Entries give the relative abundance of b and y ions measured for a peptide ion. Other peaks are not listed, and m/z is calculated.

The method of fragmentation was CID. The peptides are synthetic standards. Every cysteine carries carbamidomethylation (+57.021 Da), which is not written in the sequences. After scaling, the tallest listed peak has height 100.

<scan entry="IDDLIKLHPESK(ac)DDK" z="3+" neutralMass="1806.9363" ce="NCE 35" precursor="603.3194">
<x>189.0870 229.1183 262.1397 274.1397 317.6558 344.1452 349.7078 377.1667 382.1771 406.2498 430.7034 457.2293 474.7793 499.2329 523.3057 547.2722 555.7749 570.3134 587.8270 619.8224 631.3430 634.3043 676.3644 698.4083 716.3958 732.9065 763.3469 773.9092 790.4199 811.4924 831.4227 847.9334 860.3996 948.5513 997.4585 1110.5426</x>
<I>5 7 28 1 9 18 1 4 2 2 71 23 16 13 7 9 12 32 16 18 5 14 41 5 9 25 23 100 93 10 32 43 31 37 4 4</I>
<annotation>"y3++" "b2+" "y2+" "y4++" "y5++" "b3+" "b6++" "y3+" "y6++" "b7++" "y7++" "b4+" "b8++" "y8++" "b9++" "y4+" "y9++" "b5+" "b10++" "y10++" "b11++" "y5+" "y11++" "b6+" "b12++" "y12++" "y6+" "b13++" "y13++" "b7+" "b14++" "y14++" "y7+" "b8+" "y8+" "y9+"</annotation>
</scan>

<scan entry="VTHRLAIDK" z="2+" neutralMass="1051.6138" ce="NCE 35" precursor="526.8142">
<x>201.1234 223.6341 262.1397 304.1874 338.1823 339.7059 358.2267 375.2238 396.2480 426.7561 446.2609 453.7614 477.2800 494.2834 559.3450 607.3674 678.4045 715.4461 791.4886 852.5050 906.5156 953.5527</x>
<I>7 1 49 1 4 13 1 24 13 99 14 81 70 26 14 13 44 16 90 20 100 1</I>
<annotation>"b2+" "y4++" "y2+" "b5++" "b3+" "b6++" "y6++" "y3+" "b7++" "y7++" "y4+" "b8++" "y8++" "b4+" "y5+" "b5+" "b6+" "y6+" "b7+" "y7+" "b8+" "y8+"</annotation>
</scan>

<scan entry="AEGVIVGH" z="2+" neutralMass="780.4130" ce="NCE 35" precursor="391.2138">
<x>156.0768 201.0870 213.0982 258.1085 312.1666 355.6952 357.1768 425.2507 470.2609 524.3191 569.3293 581.3406</x>
<I>2 43 7 5 16 3 40 74 9 6 4 100</I>
<annotation>"y1+" "b2+" "y2+" "b3+" "y3+" "y7++" "b4+" "y4+" "b5+" "y5+" "b6+" "y6+"</annotation>
</scan>

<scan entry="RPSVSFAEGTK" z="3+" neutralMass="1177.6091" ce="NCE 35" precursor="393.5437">
<x>147.1128 217.6159 220.6344 248.1605 253.1345 254.1611 264.1505 305.1819 326.6687 337.6847 341.1932 370.1847 373.2032 434.2245 437.7245 440.2616 463.2349 466.2352 505.2617 516.7591 527.2936 652.3301 674.3621 739.3621 745.3992</x>
<I>2 2 3 2 19 24 33 27 44 36 7 100 73 44 48 67 25 5 70 10 31 38 14 20 4</I>
<annotation>"y1+" "y4++" "b4++" "y2+" "y5++" "b2+" "b5++" "y3+" "y6++" "b6++" "b3+" "y7++" "b7++" "y4+" "b8++" "b4+" "y9++" "b9++" "y5+" "b10++" "b5+" "y6+" "b6+" "y7+" "b7+"</annotation>
</scan>

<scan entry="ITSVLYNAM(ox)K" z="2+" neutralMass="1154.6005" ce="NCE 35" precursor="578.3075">
<x>215.1390 294.1482 302.1711 365.1853 378.1915 401.2395 471.2417 479.2282 514.3235 521.7655 642.2916 677.3868 755.3756 791.4298 854.4440 862.4669 941.4761 1009.5023 1042.5238</x>
<I>22 7 2 10 2 19 13 33 34 9 99 14 83 4 16 3 100 11 10</I>
<annotation>"b2+" "y2+" "b3+" "y3+" "y6++" "b4+" "y8++" "y4+" "b5+" "y9++" "y5+" "b6+" "y6+" "b7+" "y7+" "b8+" "y8+" "b9+" "y9+"</annotation>
</scan>

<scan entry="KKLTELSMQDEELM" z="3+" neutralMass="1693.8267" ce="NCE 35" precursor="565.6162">
<x>263.1424 357.2314 530.2970 652.3317 716.8530 764.3131 773.3951</x>
<I>3 1 2 2 32 8 100</I>
<annotation>"y2+" "b6++" "b9++" "b11++" "b12++" "y6+" "b13++"</annotation>
</scan>